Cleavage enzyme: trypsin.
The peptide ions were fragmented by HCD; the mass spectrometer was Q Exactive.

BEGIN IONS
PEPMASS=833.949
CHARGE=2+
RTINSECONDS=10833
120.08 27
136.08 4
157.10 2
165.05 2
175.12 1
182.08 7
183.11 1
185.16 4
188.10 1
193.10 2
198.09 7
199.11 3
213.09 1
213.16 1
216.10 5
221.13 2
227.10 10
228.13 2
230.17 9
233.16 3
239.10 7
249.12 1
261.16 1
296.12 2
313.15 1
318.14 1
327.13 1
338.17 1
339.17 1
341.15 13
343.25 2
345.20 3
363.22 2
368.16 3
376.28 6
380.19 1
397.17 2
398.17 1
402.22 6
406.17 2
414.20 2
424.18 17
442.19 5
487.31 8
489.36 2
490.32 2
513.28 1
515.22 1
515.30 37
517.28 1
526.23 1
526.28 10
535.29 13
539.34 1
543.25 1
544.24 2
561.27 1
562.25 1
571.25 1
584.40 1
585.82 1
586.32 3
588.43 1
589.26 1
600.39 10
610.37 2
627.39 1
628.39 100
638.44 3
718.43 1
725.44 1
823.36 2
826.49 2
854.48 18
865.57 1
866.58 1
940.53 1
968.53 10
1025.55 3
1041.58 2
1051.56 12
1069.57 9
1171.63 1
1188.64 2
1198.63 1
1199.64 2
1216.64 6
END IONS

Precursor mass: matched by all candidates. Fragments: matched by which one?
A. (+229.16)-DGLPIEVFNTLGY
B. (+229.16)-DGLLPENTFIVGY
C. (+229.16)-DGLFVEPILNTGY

(+229.16)-DGLLPENTFIVGY (B).

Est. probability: 99%
Fragment matches:
- immonium F, 120.08
- immonium Y, 136.08
- internal VG, 157.10
- y_1+, 182.08
- internal IV-CO, 185.16
- internal NT-CO, 188.10
- internal NT-H2O, 198.09
- internal PE-CO, 199.11
- internal IV, 213.16
- internal NT, 216.10
- internal TF-CO, 221.13
- internal PE, 227.10
- tag ion, 230.17
- internal FI-CO, 233.16
- y_2+, 239.10
- internal TF, 249.12
- internal FI, 261.16
- y_3+, 338.17
- internal PEN, 341.15
- b_1+, 345.20
- b_2+, 402.22
- internal PENT, 442.19
- a_3+, 487.31
- b_3+, 515.30
- internal PENTF, 589.26
- a_4+, 600.39
- b_4-H2O+, 610.37
- b_4+, 628.39
- b_5+, 725.44
- a_6+, 826.49
- b_6+, 854.48
- a_7+, 940.53
- b_7+, 968.53
- a_8+, 1041.58
- b_8-H2O+, 1051.56
- b_8+, 1069.57
- a_9+, 1188.64
- b_9-H2O+, 1198.63
- b_9-H2O+ iso1, 1199.64
- b_9+, 1216.64